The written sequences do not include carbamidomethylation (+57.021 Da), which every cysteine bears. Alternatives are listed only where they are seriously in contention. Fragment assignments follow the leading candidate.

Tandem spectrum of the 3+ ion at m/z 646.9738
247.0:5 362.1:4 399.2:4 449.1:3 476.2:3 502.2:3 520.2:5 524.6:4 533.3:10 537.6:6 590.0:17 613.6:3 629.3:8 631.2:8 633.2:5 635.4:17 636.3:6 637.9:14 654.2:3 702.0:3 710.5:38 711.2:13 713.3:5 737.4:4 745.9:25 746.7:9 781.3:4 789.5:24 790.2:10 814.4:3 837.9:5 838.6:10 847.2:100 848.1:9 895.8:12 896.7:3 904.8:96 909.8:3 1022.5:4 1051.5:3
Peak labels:
y3 399.2
y6 713.3
y7 814.4
y8(2+) 476.2
y9(2+) 533.3
y10(2+) 590.0
y12(2+) 710.5
y13(2+) 745.9
y14(2+) 789.5
y15(2+) 847.2
y16(2+) 904.8
b2 247.0
b3 362.1
b4 449.1
b5 520.2
b6 633.2
y15-H2O(2+) 837.9
b5-H2O 502.2
y16-H2O(2+) or y16-NH3(2+) 895.8
Best candidate: MDDSALQLNHTANEFAR(+6.02)
How sure: 99%
Formula: C74[13C]6H125N25O29S
Theoretical neutral mass: 1937.8997 Da
Intensity explained: 72%
Protein: Sorting nexin-18 (SNX18, Q96RF0)
Location: 438-454
Neutral mass: 1937.900 Da
Residues the ladder does not order: A12-E14, F15-R17

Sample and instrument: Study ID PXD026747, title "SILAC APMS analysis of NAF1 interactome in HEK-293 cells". The sample is from Homo sapiens. The sample: strain: Flp-In T-REx 293; material: cells; time: 3 h induction. The digesting enzyme was trypsin. Spectra from LTQ Orbitrap Elite. MS2 resolution: low (0.5 m/z tolerance).